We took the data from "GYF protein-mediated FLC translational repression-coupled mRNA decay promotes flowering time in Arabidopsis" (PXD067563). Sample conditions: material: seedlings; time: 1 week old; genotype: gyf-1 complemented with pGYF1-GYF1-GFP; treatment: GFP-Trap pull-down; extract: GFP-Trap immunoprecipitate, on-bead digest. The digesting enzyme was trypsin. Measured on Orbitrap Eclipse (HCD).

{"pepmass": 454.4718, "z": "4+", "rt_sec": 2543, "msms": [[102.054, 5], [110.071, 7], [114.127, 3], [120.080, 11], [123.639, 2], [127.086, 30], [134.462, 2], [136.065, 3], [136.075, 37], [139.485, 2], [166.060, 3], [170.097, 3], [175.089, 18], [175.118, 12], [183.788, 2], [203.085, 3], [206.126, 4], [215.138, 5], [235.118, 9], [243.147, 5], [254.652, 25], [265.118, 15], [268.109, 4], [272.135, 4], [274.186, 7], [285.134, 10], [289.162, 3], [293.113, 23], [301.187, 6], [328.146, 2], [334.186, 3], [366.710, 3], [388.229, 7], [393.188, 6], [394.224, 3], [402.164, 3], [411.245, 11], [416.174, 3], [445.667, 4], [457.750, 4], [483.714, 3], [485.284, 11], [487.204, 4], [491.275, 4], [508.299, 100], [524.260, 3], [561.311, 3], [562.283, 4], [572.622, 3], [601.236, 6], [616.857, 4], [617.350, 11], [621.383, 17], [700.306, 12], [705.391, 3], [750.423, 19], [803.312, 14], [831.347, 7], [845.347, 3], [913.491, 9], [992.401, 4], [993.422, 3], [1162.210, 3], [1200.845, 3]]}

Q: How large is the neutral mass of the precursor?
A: Neutral mass = 4 × (m/z − 1.00728) = 1813.858 Da.

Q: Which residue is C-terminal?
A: Arginine (R)

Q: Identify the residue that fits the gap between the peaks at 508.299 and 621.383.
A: The distance between the peaks is 113.084, which fits the residue mass of leucine or isoleucine (L/I), 113.084.

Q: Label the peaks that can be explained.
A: 175.118 = y1, 274.186 = y2, 411.245 = y3, 206.126 = y3++, 508.299 = y4, 254.652 = y4++, 621.383 = y5, 750.423 = y6, 913.491 = y7, 203.085 = b2, 803.312 = b7, 402.164 = b7++, 491.275 = y4-NH3, 366.710 = y6-H2O++, 175.089 = a2, 235.118 = internal PH, 265.118 = internal YE-CO, 285.134 = internal FH, 293.113 = internal YE, 334.186 = internal PHV, 416.174 = internal MFH, 102.054 = immonium E, 110.071 = immonium H, 120.080 = immonium F, 136.075 = immonium Y

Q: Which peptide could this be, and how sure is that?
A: AMFHSDNVYEIPHVR (prob. 0.99)

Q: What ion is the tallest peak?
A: The ion at m/z 508.299 is y4, corresponding to the last 4 residues (PHVR), charge 1+.

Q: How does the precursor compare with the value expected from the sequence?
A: Theoretical m/z 454.4715; mass error +0.6 ppm.

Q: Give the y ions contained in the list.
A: y1, y2, y3, y4, y5, y6 and y7.

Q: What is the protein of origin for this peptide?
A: Xanthine dehydrogenase 1 (XDH1, Q8GUQ8), residues 910 to 924; number of other genes with the same peptide: 7.